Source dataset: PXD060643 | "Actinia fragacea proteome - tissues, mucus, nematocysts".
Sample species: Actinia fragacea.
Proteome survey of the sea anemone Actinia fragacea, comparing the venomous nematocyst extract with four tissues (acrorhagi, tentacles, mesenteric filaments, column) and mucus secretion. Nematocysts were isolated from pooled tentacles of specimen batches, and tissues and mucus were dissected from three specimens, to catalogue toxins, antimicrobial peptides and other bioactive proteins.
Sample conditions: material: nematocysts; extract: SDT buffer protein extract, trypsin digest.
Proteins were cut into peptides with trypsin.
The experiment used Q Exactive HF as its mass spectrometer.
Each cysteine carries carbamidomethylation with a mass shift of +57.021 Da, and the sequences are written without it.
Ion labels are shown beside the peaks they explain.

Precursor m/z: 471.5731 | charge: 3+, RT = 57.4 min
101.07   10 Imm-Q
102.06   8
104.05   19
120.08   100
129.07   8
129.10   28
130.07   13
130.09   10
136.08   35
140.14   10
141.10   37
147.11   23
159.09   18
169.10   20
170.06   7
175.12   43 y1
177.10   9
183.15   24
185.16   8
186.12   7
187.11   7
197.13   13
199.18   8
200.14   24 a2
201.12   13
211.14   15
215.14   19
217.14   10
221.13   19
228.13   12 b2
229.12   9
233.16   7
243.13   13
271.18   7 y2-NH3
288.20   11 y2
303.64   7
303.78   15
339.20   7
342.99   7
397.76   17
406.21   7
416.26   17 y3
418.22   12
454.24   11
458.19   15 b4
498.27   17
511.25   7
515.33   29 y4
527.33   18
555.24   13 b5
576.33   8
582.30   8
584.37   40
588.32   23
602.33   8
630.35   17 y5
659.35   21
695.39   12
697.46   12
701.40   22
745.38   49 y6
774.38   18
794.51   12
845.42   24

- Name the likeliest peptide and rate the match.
  NLDDPIDDVQLR
Match confidence: confident

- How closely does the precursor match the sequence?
  Referenced to the computed m/z of 471.5721, the error is +2.2 ppm.

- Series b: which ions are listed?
  b2, b4 and b5.

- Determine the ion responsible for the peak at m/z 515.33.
  The ion observed at m/z 515.33 is y4. It represents the last 4 residues (VQLR), charge 1+.